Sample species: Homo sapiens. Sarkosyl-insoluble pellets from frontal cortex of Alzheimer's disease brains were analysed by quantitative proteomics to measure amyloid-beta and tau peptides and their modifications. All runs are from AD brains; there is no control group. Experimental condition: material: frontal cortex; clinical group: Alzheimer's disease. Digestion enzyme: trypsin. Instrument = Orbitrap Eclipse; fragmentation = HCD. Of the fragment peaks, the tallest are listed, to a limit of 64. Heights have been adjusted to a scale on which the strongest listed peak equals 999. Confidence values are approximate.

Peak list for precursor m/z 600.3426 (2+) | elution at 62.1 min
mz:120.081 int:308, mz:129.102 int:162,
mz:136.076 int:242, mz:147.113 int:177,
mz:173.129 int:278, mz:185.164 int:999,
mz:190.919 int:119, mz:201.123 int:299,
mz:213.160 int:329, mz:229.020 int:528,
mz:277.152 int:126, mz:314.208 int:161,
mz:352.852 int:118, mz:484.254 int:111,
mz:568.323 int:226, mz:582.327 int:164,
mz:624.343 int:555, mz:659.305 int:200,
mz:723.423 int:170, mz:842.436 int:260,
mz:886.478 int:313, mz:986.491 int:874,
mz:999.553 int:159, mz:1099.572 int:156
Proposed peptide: TVIYVPSPAPR [90%]
Mods: none; Molecular formula: C56H90N14O15; Theoretical neutral mass: 1198.6710 Da; Explained intensity: 31%; Cleavages seen: 4 of 10; Source protein: Adenomatous polyposis coli protein 2 (APC2, O95996); Observed mass: 1198.671 Da; Residues whose order the peaks leave open: T1-V2, P6-R11
What each peak is:
mz:120.081 int:308 (?), mz:129.102 int:162 (?),
mz:136.076 int:242 (Y immonium), mz:147.113 int:177 (?),
mz:173.129 int:278 (a2), mz:185.164 int:999 (?),
mz:190.919 int:119 (?), mz:201.123 int:299 (b2),
mz:213.160 int:329 (?), mz:229.020 int:528 (?),
mz:277.152 int:126 (?), mz:314.208 int:161 (b3),
mz:352.852 int:118 (?), mz:484.254 int:111 (?),
mz:568.323 int:226 (?), mz:582.327 int:164 (?),
mz:624.343 int:555 (y6), mz:659.305 int:200 (?),
mz:723.423 int:170 (y7), mz:842.436 int:260 (?),
mz:886.478 int:313 (y8), mz:986.491 int:874 (?),
mz:999.553 int:159 (y9), mz:1099.572 int:156 (?)